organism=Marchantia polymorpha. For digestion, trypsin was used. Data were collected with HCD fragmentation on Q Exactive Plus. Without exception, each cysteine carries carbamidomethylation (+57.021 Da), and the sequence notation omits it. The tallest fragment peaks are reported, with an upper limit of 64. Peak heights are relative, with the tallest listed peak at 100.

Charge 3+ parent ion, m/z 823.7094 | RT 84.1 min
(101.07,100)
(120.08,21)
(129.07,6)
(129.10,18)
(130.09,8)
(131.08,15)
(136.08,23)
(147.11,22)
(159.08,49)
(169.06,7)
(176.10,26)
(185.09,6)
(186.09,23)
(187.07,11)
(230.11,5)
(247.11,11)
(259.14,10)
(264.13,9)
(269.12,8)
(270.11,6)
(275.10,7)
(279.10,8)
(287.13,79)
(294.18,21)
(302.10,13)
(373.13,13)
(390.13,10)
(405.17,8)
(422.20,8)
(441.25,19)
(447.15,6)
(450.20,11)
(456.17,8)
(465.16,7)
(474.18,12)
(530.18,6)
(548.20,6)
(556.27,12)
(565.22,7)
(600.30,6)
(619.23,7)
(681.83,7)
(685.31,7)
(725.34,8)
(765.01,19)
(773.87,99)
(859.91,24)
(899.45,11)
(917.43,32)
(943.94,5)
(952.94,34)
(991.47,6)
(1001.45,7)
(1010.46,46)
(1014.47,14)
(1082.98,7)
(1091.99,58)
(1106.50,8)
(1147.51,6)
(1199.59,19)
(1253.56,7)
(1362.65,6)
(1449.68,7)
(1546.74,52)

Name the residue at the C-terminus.
It is lysine (K).

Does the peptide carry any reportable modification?
No, none to report.

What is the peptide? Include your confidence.
- TGQYDADATPSYGKDTLEDFFK [very strong, 99%]

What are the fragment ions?
147.11  y1
294.18  y2
441.25  y3
556.27  y4
685.31  y5
899.45  y7
1014.47  y8
1199.59  y10
600.30  y10++
1362.65  y11
681.83  y11++
1449.68  y12
725.34  y12++
1546.74  y13
773.87  y13++
859.91  y15++
917.43  y16++
952.94  y17++
1010.46  y18++
1091.99  y19++
159.08  b2
287.13  b3
450.20  b4
565.22  b5
129.10  y1-H2O
130.09  y1-NH3
943.94  y17-H2O++
1001.45  y18-H2O++
1082.98  y19-H2O++
1147.51  y20-NH3++
269.12  b3-H2O
270.11  b3-NH3
548.20  b5-NH3
619.23  b6-NH3
131.08  a2
259.14  a3
422.20  a4
185.09  internal-PS
186.09  internal-GQ
187.07  internal-DA
279.10  internal-YD
302.10  internal-DAD
373.13  internal-DADA
405.17  internal-PSYG
465.16  internal-YDAD
101.07  imm Q
120.08  imm F
136.08  imm Y

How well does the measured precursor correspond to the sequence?
The m/z should be 823.7079 in theory, so the error is +1.8 ppm.